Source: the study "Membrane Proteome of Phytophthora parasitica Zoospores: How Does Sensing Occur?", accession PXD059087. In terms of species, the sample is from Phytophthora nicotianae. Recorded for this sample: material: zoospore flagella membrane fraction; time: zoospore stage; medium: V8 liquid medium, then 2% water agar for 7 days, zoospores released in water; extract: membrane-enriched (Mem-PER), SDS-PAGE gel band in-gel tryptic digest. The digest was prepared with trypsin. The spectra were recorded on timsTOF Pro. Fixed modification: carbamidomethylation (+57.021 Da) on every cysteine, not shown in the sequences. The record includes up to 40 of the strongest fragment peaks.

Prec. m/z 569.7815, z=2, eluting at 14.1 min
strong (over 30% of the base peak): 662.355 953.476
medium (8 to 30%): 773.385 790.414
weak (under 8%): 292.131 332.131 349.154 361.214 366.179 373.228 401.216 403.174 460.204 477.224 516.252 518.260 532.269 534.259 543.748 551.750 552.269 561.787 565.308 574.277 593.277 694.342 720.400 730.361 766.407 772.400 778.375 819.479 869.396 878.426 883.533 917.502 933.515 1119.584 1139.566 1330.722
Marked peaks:
292.131  internal-QY
332.131  b(3)-NH3
349.154  b(3)
361.214  y(3)
516.252  internal-PGFVD
532.269  y(9)-H2O++
565.308  y(5)
574.277  b(5)
662.355  y(6)
772.400  y(7)-H2O
773.385  y(7)-NH3
790.414  y(7)
953.476  y(8)
Sequence: GQYQPGFVDK (secure)
Modified residues: none; Calculated mass: 1137.5455 Da; Precursor mass error: +2.6 ppm; Backbone bonds with an ion: 5 of 9; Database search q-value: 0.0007